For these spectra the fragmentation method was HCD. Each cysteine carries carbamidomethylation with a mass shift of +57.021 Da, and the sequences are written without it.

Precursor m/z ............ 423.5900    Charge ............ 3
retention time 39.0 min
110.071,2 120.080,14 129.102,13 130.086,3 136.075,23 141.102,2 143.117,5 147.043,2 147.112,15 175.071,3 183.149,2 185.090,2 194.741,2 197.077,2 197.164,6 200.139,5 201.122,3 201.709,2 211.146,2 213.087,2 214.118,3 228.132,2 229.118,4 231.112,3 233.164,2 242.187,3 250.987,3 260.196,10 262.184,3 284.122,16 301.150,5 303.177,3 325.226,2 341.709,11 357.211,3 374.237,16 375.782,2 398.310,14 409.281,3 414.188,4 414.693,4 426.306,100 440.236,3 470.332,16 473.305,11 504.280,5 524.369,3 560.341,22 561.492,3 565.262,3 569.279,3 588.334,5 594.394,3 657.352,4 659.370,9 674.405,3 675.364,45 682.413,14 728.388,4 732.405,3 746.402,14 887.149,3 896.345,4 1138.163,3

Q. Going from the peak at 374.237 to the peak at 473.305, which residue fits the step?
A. It works out to 99.068, which fits valine (V) (residue mass 99.068).

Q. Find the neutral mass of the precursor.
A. 1267.748 Da, found by subtracting 1.00728 from the m/z and multiplying the difference by 3.

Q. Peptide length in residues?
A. Residues: 12.

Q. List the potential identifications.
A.
- KLALPADSVNIK (99%)

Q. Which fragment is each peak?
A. 426.306 b4, 675.364 y6, 560.341 y5, 284.122 internal PAD, 374.237 y3, 147.112 y1, 746.402 y7, 398.310 a4, 129.102 y1-H2O, 473.305 y4, 260.196 y2, 301.150 internal SVN, 200.139 internal NI-CO, 728.388 y7-H2O, 657.352 y6-H2O, 357.211 y3-NH3, 594.394 b6, 409.281 b4-NH3, 130.086 y1-NH3, 262.184 b5 2+, 242.187 b2, 214.118 internal VN, 228.132 internal NI

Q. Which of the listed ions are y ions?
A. y1, y2, y3, y4, y5, y6 and y7.

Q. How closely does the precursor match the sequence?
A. The expected m/z is 423.5906, making the error -1.4 ppm.

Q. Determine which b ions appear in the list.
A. b2, b4, b5 and b6.

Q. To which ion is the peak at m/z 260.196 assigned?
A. That's y2 at m/z 260.196, in other words the last 2 residues (IK), charge 1+.